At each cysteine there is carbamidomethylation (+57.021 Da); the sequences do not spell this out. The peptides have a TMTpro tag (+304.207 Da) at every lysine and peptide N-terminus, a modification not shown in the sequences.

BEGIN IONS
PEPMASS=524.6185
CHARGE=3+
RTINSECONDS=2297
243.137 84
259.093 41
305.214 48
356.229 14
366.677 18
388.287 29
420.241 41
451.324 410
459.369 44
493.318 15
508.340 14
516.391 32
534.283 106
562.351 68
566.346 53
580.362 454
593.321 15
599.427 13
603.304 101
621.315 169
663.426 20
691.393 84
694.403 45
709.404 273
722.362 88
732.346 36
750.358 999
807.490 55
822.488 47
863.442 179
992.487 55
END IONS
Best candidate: DNSELEEK
Est. probability: 0.99
Modifications: only the fixed ones
Molecular formula: C54[13C]14H112N12[15N]4O25
Monoisotopic mass: 1570.8336 Da
Precursor mass error: +0.1 ppm
Intensity explained: 88%
Cleavages seen: 7 of 7
Protein match: DNA repair protein RAD50 (RAD50, Q92878)
Organism: Homo sapiens
Order not shown by the fragments: none
Fragment ions: 259.093 [int EE] | 305.214 [tag ion] | 420.241 [b1] | 451.324 [y1] | 534.283 [b2] | 562.351 [y2-H2O] | 580.362 [y2] | 593.321 [a3] | 603.304 [b3-H2O] | 621.315 [b3] | 691.393 [y3-H2O] | 709.404 [y3] | 722.362 [a4] | 732.346 [b4-H2O] | 750.358 [b4] | 822.488 [y4] | 863.442 [b5] | 992.487 [b6]

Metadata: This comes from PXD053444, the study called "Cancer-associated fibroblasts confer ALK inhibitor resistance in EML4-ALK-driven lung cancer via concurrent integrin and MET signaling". The specimen is from Homo sapiens. Urea lysis, reduction/alkylation, Lys-C digestion, TMTpro 16-plex labelling, pooling, high-pH reversed-phase fractionation into 24 concatenated fractions; nanoLC C18 120-min gradient, Q Exactive HF-X, top-20 DDA. Experimental condition: run type: fraction series; extract: whole proteome (no phospho-enrichment); tmt channels: vehicle (DMSO) or ALK inhibitor (AL1), monoculture or coculture with fibroblasts, 4 replicates each; fraction: 03.